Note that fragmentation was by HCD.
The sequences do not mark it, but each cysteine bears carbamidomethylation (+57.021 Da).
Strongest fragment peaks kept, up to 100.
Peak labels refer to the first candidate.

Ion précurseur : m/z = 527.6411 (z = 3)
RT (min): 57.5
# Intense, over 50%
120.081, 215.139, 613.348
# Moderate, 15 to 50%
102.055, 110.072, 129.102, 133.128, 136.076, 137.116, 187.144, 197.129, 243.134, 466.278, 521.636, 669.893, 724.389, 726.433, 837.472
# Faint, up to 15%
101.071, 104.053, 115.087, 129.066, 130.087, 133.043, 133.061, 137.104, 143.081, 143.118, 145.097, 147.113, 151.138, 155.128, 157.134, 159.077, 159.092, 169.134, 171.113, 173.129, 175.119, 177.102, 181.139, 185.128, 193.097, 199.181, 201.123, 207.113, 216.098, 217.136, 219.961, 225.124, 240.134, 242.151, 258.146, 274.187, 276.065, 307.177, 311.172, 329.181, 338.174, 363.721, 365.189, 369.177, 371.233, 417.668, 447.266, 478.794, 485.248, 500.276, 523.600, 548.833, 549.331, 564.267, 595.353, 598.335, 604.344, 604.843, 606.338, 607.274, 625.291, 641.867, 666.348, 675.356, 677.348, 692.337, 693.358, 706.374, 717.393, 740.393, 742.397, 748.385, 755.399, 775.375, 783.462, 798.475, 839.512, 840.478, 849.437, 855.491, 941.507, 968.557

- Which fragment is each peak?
  147.113 [y1] | 466.278 [y3] | 726.433 [y5] | 363.721 [y5^2] | 839.512 [y6] | 548.833 [y8^2] | 669.893 [y10^2] | 243.134 [b2] | 613.348 [b5] | 307.177 [b5^2] | 742.397 [b6] | 855.491 [b7] | 968.557 [b8] | 129.102 [y1-18] | 130.087 [y1-17] | 604.344 [y9-18^2] | 604.843 [y9-17^2] | 225.124 [b2-18] | 595.353 [b5-18] | 724.389 [b6-18] | 837.472 [b7-18] | 102.055 [a1] | 215.139 [a2] | 521.636 [p-18^3] | 240.134 [internal EK-18] | 258.146 [internal EK] | 120.081 [Imm-F] | 136.076 [Imm-Y] | 549.331 [y8^2 isotope]

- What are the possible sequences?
  1. ELLEKEILFYRK (0.99)

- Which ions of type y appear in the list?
  y1, y3, y5, y6, y8 and y10.

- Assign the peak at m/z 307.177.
  What appears at m/z 307.177 is b5^2, namely the first 5 residues (ELLEK), charge 2+.

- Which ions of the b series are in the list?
  b2, b5, b6, b7 and b8.